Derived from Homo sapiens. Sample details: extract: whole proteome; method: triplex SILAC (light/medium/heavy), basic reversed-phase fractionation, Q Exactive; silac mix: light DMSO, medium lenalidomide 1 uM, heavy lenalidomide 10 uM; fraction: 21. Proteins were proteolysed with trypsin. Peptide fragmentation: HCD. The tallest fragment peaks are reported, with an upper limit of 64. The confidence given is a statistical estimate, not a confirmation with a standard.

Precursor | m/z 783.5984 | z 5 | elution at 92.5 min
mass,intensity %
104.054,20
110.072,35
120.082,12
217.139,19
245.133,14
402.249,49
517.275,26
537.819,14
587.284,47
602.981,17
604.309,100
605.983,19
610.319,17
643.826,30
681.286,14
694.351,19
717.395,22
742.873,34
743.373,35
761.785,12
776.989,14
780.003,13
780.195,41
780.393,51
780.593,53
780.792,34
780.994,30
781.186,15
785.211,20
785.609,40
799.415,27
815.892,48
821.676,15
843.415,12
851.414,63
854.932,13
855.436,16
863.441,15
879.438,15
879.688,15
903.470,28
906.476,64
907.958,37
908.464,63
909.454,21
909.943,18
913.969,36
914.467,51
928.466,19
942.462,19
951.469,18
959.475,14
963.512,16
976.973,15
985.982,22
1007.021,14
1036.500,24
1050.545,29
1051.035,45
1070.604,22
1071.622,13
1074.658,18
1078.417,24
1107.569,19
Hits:
#1 LGDEHELLEHLTNEALSSVTQLHLKDNC[+57.0215]LSDAGVR (secure)
Theoretical neutral mass: 3912.9276 Da
Matched intensity: 63%
Bond coverage: 18 of 34
Source protein: Leucine-rich repeat-containing protein 42 (LRRC42, Q9Y546)
Taxon: Homo sapiens
Measured neutral mass: 3912.956 Da
Order taken from the database: L1-E6, L7-E9, N13-E14, H23-C28, A32-R35
Identified fragments: Imm-H = 110.07, y_4 = 402.25, y_5 = 517.28, b_10^2 = 587.28, y_6 = 604.31, b_11^2 = 643.83, b_6 = 681.29, b_12^2 = 694.35, y_7 = 717.40, y_13^2 = 742.87, y_13^2+i = 743.37, parent-18^5 = 780.00, parent-17^5 = 780.20, parent-17^5+i = 780.39, parent-17^5+2i = 780.59, parent-17^5+3i = 780.79, y_14^2 = 799.42, b_14^2 = 815.89, b_15^2 = 851.41, y_15-17^2 = 854.93, y_15-17^2+i = 855.44, y_15^2 = 863.44, b_16^2 = 907.96, b_16^2+i = 908.46, y_16^2 = 913.97, y_25^3 = 914.47, b_17-18^2 = 942.46, b_17^2 = 951.47, y_17^2 = 963.51, b_18-18^2 = 985.98, y_18^2 = 1007.02, b_9 = 1036.50, y_19^2 = 1050.55